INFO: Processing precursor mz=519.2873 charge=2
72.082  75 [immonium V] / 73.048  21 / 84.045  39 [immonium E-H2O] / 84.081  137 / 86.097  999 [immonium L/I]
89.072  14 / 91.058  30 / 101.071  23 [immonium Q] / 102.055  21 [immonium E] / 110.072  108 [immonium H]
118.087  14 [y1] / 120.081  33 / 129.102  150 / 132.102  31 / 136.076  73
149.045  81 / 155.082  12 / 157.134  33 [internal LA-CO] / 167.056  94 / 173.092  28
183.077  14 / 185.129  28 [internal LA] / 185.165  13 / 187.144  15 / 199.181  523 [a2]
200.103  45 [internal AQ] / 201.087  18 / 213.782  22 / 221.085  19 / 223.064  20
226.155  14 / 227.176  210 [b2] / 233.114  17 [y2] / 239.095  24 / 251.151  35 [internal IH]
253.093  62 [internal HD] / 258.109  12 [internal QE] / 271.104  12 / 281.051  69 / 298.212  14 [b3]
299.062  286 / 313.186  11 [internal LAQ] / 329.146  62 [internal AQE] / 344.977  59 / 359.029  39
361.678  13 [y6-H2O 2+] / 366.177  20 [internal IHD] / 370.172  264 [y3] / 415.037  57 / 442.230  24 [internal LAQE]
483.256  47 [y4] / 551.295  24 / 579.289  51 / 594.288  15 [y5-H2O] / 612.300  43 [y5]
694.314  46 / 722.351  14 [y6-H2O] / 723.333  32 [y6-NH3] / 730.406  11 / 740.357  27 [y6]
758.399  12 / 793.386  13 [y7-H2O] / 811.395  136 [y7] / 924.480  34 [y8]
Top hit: ILAQEIHDV
ID confidence: 0.99
Could also be: nothing close
Formula: C46H76N12O15 | Calculated monoisotopic mass: 1036.5553 Da | Explained intensity: 66% | Cleavages seen: 8 of 8 | Species: Homo sapiens | Order not fixed by the main ion series: none

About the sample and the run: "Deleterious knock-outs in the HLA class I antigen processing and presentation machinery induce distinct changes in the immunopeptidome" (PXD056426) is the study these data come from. Sample: Homo sapiens. No digest: the peptides were measured without adding a protease. Spectra were acquired by HCD fragmentation; the instrument was Q Exactive HF.